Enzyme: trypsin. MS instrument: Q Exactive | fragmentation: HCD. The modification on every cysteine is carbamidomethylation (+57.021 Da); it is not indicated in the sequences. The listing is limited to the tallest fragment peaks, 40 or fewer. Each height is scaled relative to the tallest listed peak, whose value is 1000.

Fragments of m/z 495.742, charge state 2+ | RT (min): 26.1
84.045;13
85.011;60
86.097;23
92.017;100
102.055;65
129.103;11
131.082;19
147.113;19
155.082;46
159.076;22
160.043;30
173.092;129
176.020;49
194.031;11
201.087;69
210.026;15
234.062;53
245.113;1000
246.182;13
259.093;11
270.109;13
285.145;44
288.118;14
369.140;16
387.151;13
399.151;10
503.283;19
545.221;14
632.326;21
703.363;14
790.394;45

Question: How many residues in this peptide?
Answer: 9 residues.

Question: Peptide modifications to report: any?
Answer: Modifications to report: none.

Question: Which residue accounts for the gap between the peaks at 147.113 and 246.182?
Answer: The spacing comes out at 99.069. That corresponds to valine (V), residue mass 99.068.

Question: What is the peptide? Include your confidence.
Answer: AESAEEQVK
Posterior probability: 99%

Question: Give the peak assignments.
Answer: 147.11 [y1], 246.18 [y2], 503.28 [y4], 632.33 [y5], 703.36 [y6], 790.39 [y7], 201.09 [b2], 288.12 [b3], 129.10 [y1-H2O], 270.11 [b3-H2O], 173.09 [a2], 84.05 [imm E-H2O], 102.06 [imm E]

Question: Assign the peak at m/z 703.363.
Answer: The annotation at m/z 703.363 is y6, which stands for the last 6 residues (AEEQVK), charge 1+.

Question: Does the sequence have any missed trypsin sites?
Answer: None were missed.

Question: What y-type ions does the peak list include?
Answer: y1, y2, y4, y5, y6 and y7.